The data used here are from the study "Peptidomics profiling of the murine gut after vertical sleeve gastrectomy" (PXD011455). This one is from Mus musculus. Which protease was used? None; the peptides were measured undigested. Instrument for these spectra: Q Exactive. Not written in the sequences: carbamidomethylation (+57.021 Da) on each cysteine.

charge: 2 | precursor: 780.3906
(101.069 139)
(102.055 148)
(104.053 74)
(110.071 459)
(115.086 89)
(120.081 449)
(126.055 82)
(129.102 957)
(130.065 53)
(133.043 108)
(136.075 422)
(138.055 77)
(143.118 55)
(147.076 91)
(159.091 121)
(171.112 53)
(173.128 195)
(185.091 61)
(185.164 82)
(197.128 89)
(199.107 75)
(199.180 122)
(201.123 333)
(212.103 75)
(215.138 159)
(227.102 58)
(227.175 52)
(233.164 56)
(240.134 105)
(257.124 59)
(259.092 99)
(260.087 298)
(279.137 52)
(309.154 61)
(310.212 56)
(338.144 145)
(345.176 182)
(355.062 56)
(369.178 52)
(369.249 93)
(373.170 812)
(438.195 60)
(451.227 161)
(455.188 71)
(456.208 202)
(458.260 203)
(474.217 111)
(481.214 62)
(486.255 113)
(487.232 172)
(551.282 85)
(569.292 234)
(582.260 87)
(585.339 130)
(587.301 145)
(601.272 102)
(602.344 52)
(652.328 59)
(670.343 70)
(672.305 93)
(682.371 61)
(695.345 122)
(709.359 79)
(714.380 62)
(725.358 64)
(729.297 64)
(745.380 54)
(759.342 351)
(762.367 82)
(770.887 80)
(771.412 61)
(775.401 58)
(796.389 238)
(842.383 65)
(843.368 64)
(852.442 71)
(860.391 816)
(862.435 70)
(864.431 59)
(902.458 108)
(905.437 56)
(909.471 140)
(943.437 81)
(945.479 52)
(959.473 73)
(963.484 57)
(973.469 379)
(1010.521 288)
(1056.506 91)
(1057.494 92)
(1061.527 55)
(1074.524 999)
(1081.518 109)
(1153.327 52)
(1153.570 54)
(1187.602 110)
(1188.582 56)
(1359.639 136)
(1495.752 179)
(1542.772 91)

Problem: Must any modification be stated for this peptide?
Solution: Yep: oxidation on M14.

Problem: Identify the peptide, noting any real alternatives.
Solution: ISGDITLTSANHAM[Oxidation]I (near certain, 99%)

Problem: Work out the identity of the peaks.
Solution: 104.053 [Imm-M], 110.071 [Imm-H], 173.128 [a2], 201.123 [b2], 215.138 [y2-CH4SO], 240.134 [b3-H2O], 260.087 [int. SGD], 279.137 [y2], 345.176 [a4], 373.170 [b4], 458.260 [a5], 486.255 [b5], 487.232 [y4], 569.292 [b6-H2O], 587.301 [b6], 601.272 [y5], 672.305 [y6], 682.371 [b7-H2O], 695.345 [y7-CH4SO], 759.342 [y7], 796.389 [y8-CH4SO], 842.383 [y8-H2O], 843.368 [y8-NH3], 860.391 [y8], 909.471 [y9-CH4SO], 973.469 [y9], 1010.521 [y10-CH4SO], 1056.506 [b11-NH3], 1057.494 [y10-NH3], 1074.524 [y10], 1187.602 [y11], 1359.639 [y13]

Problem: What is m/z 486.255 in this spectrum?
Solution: Identity of m/z 486.255: b5 - the first 5 residues (ISGDI), charge 1+.

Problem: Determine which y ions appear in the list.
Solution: y2, y4, y5, y6, y7, y8, y9, y10, y11 and y13.

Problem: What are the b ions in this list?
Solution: b2, b4, b5 and b6.

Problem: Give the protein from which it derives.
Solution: Galectin-3 (Lgals3, P16110), residues 250 to 264.